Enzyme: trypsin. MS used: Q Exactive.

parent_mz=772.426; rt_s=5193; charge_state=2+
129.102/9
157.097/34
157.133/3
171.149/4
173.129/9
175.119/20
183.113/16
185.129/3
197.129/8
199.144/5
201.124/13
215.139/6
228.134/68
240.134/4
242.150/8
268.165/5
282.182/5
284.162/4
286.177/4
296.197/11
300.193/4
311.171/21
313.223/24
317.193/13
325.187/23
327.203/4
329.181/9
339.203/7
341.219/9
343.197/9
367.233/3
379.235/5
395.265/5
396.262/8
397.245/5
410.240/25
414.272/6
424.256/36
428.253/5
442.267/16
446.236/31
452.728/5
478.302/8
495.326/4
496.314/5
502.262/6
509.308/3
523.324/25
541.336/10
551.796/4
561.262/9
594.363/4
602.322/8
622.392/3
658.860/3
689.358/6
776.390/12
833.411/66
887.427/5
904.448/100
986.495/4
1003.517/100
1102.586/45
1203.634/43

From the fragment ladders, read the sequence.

The precursor at m/z 772.426, charge 2+, has a neutral mass of 1542.837 Da.

y ions: C-terminus first, starting mass water plus a proton (19.018):
y1 175.119: +156.101 = R
y3 317.193: +142.074 = tentatively A + A
y4 446.236: +129.043 = E
y5 561.262: +115.026 = D
y6 689.358: +128.096 = K
y7 776.390: +87.032 = S
y8 833.411: +57.021 = G
y9 904.448: +71.037 = A
y10 1003.517: +99.069 = V
y11 1102.586: +99.069 = V
y12 1203.634: +101.048 = T
Intact peptide (MH+) less the final y ion: 340.21 = a gap that this step does not resolve

Reading the b ions from the N-terminus, with a proton (1.007) as the start:
b(n) 157.097: +156.090 = a mass that would fit R, or G + V
b(n) 228.134: +71.037 = A
b(n) 341.219: +113.085 = L/I
b(n) 442.267: +101.048 = T
b(n) 541.336: +99.069 = V

Combined: (156.090 Da)ALTVVAGSKDE(142.074 Da)R. These steps give only the mass of each gap. Mass does not tell L from I, so L stands for either.

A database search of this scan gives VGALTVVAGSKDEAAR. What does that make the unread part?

VG accounts for the 156.090 gap (calc. 156.090).
AA accounts for the 142.074 gap (calc. 142.074).
Whole peptide: calculated 1542.837 Da, measured 1542.837.

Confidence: firm
Annotated peaks:
129.102: a2
157.097: b2
157.133: int(AL-CO)
171.149: int(VV-CO)
173.129: int(TV-CO)
175.119: y1
183.113: int(TV-H2O)
185.129: int(AL)
197.129: int(LT-H2O)
199.144: int(VV)
201.124: int(TV)
215.139: int(LT)
228.134: b3
242.150: int(GAL)
268.165: int(ALT-H2O)
282.182: int(TVV-H2O)
286.177: int(ALT)
300.193: int(TVV)
313.223: a4
317.193: y3
327.203: int(VVAG)
341.219: b4
343.197: int(GALT)
414.272: a5
424.256: b5-H2O
442.267: b5
446.236: y4
452.728: y9++
502.262: y10++
523.324: b6-H2O
541.336: b6
551.796: y11++
561.262: y5
602.322: y12++
622.392: b7-H2O
658.860: y13++
689.358: y6
776.390: y7
833.411: y8
887.427: y9-NH3
904.448: y9
986.495: y10-NH3
1003.517: y10
1102.586: y11
1203.634: y12